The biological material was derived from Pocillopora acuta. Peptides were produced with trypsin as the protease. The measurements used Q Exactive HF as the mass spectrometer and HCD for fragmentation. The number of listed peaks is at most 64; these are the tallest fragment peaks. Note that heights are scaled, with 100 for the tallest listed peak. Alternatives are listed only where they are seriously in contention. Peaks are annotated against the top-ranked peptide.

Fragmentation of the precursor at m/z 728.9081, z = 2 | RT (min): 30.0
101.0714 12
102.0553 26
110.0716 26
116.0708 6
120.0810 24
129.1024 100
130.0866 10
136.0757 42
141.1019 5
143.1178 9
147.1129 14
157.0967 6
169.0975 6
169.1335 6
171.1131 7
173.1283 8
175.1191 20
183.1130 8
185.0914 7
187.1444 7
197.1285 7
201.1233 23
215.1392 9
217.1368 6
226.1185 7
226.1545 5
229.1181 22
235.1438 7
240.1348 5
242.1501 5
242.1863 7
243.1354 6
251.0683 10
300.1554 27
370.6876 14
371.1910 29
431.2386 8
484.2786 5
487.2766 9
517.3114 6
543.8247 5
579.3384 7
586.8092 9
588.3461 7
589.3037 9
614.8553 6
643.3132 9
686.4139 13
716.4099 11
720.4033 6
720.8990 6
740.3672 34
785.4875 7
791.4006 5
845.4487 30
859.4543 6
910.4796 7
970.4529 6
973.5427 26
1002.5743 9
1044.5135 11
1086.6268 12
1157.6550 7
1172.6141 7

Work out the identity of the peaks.
y8 845.4487 | b4 371.1910 | b3 300.1554 | y9 973.5427 | imm E 102.0553 | a2 201.1233 | b2 229.1181 | y1 175.1191 | imm Q 101.0714 | y10 1086.6268 | y7 716.4099 | y9++ 487.2766 | y6 588.3461 | y11++ 579.3384 | y11 1157.6550 | precursor-NH3++ iso1 720.8990 | y12++ 614.8553 | y5 517.3114 | precursor-NH3++ 720.4033 | y10++ 543.8247 | int. AGL 242.1501 | b5 484.2786

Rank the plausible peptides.
DLAALKEQAAGLTR (99%)

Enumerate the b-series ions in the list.
b2, b3, b4 and b5.